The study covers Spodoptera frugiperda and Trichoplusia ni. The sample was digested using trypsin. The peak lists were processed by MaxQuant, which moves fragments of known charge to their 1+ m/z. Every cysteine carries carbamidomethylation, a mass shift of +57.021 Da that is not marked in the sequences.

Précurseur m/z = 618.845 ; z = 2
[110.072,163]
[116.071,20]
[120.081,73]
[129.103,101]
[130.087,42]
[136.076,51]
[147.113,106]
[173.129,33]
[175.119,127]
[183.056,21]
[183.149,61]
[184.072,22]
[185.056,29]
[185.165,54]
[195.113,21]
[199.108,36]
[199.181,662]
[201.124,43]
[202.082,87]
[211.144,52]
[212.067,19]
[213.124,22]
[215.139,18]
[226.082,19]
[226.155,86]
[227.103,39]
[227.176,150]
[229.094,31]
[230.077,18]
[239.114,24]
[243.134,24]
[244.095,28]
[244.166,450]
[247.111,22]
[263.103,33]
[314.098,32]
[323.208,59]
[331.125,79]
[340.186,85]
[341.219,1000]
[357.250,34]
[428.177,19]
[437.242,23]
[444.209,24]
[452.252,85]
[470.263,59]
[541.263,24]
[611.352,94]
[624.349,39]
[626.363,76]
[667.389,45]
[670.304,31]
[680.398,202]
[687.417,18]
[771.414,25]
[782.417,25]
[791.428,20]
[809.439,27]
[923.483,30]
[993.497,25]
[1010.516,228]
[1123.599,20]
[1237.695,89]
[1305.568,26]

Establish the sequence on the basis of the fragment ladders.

The 2+ precursor at m/z 618.845 corresponds to a neutral mass of 1235.675 Da.

From the C-terminus, the y series, with water plus one proton (19.018) as its origin:
y1 147.113: +128.095 = K
y2 244.166: +97.053 = P
y3 341.219: +97.053 = P
y4 470.263: +129.044 = E
y6 680.398: +210.135 = a gap (could be L/I + P, in either order)
y7 809.439: +129.041 = E
y8 923.483: +114.044 = N
y9 1010.516: +87.033 = S
y10 1123.599: +113.083 = L/I
How far from the last y ion to MH+? 113.08 = L/I

Sequence with mass gaps: LLSNE<gap 210.135>EPPK. Any L could be I.

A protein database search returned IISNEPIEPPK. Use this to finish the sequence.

210.135 = PI (calculated 210.137)
Whole peptide: calculated 1235.676 Da, measured 1235.675.

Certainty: almost certain, 99%
Peaks accounted for: 129.103 [y1-H2O], 130.087 [y1-NH3], 147.113 [y1], 173.129 [int IS-CO], 183.149 [int PI-CO], 184.072 [int SN-H2O], 195.113 [int PP], 199.108 [int EP-CO], 199.181 [a2], 201.124 [int IS], 202.082 [int SN], 211.144 [int PI], 215.139 [int IE-CO], 226.082 [int NE-H2O], 226.155 [y2-H2O], 227.103 [int EP], 227.176 [b2], 243.134 [int IE], 244.095 [int NE], 244.166 [y2], 323.208 [y3-H2O], 331.125 [int SNE], 340.186 [int EPI], 341.219 [y3], 428.177 [int SNEP], 437.242 [int PIEP], 444.209 [int ISNE], 452.252 [y4-H2O], 470.263 [y4], 680.398 [y6], 791.428 [y7-H2O], 809.439 [y7], 923.483 [y8], 993.497 [y9-NH3], 1010.516 [y9], 1123.599 [y10]